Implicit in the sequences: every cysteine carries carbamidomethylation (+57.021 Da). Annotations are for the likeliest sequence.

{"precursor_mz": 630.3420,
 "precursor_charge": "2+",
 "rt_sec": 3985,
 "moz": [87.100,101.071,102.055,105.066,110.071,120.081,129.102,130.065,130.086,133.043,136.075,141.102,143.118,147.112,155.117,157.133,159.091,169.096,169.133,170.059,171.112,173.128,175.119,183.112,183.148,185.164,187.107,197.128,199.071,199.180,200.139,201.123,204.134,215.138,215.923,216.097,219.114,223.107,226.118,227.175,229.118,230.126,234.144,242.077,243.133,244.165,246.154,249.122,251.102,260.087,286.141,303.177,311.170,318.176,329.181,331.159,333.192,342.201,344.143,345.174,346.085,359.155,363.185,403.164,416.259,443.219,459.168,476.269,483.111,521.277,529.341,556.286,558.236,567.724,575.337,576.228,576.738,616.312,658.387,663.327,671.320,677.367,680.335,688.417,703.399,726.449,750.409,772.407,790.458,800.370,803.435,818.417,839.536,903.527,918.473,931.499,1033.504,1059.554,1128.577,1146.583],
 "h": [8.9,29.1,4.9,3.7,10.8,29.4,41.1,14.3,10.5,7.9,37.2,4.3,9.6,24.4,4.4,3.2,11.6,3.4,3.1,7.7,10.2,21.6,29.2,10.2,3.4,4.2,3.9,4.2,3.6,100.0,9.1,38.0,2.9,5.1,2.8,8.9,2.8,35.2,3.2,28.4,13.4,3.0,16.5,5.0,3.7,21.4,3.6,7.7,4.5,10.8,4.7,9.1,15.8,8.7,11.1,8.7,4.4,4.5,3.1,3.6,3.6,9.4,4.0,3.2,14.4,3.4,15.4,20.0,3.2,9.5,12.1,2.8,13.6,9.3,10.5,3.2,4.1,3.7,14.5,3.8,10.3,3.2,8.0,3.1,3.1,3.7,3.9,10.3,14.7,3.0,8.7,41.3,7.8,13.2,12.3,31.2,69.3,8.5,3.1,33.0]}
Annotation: y1 +K at 147.11, y2 +S at 234.14, y3 +E at 363.19, y4 +L at 476.27, y5 +V at 575.34, y6 +L at 688.42, y7 +D at 803.44, y8 +D at 918.47, y9 +D at 1033.50, y10 +L at 1146.58, b2 +LL at 227.18, b3 +D at 342.20, y1-H2O at 129.10, y1-NH3 at 130.09, y3-H2O at 345.17, y10-H2O at 1128.58, a2 at 199.18, internal-LDD at 344.14, internal-DDD at 346.09, internal-LDDD at 459.17, E immonium at 102.06
Possible identities:
  LLDDDLVLESK (99%)
Mods: none
Molecular formula: C55H94N12O21
Precursor mass error: +3.0 ppm
Explained intensity: 35%
Backbone bonds with an ion: 10 of 10
Organism: Nasonia vitripennis
Measured neutral mass: 1258.669 Da

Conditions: Taxon: Nasonia vitripennis. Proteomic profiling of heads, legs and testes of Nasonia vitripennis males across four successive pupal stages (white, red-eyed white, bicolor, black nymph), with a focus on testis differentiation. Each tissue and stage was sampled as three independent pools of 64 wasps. Protease used: trypsin. Instrument: Q Exactive HF.